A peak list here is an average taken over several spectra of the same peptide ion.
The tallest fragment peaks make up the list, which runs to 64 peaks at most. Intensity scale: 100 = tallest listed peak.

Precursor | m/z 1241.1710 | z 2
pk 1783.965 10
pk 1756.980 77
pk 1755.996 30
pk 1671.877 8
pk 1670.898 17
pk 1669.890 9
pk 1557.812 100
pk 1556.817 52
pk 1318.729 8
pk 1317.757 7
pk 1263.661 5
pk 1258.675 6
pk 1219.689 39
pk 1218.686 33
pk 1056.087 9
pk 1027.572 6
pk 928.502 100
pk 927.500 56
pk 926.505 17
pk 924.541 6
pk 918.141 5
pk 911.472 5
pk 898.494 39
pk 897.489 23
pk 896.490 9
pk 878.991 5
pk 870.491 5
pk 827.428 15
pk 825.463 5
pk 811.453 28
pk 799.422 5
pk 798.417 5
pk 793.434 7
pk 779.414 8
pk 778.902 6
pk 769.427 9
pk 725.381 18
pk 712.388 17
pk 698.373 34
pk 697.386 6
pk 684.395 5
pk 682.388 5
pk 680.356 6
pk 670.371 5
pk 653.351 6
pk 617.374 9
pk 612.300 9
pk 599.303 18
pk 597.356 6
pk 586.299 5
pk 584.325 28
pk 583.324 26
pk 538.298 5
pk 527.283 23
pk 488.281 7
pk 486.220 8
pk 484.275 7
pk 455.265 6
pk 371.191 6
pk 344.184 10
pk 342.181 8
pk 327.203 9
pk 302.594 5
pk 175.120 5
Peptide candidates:
* IGEAPSGIPN[Deamidated]NLVPYLLDVASGKR	0.55
* IGEAPSGIPNN[Deamidated]LVPYLLDVASGKR	0.35
Localization is not certain.
Annotated peaks (first sequence):
175.120	y1
371.191	b4
612.300	b7
617.374	y6
697.386	a8
725.381	b8
878.991	y16++
1056.087	y20++
1218.686	y11
1219.689	y11 isotope
1263.661	b13
1317.757	y12

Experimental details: Taxon: Escherichia coli. Acquired with HCD fragmentation.